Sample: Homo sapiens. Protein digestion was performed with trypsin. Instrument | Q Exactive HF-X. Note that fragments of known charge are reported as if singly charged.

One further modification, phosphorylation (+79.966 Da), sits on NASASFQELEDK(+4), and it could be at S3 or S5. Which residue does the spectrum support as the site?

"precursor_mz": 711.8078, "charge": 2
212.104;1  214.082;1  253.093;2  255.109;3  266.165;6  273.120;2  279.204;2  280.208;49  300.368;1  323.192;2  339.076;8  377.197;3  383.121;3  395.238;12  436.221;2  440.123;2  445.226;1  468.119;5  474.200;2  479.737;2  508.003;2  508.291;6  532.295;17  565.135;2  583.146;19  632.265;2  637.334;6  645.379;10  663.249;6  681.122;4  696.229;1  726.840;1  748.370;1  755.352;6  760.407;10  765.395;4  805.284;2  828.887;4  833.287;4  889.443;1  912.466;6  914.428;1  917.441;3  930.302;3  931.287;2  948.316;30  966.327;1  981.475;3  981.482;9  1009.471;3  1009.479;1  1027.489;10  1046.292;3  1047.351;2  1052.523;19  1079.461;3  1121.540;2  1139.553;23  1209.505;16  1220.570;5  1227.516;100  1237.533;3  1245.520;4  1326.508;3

The peptide is NASAS(ph)FQELEDK(+4), with the modification on S5. Fits S5, not S3: b3 at 273.120 and y8 at 1079.461.

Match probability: 99%
Ions assigned: 255.109: b3-H2O | 266.165: y2 | 273.120: b3 | 377.197: y3-H2O | 508.291: y4 | 637.334: y5 | 748.370: y6-NH3 | 765.395: y6 | 912.466: y7 | 981.482: y8-H3PO4 | 1052.523: y9-H3PO4 | 1079.461: y8 | 1139.553: y10-H3PO4 | 1237.533: y10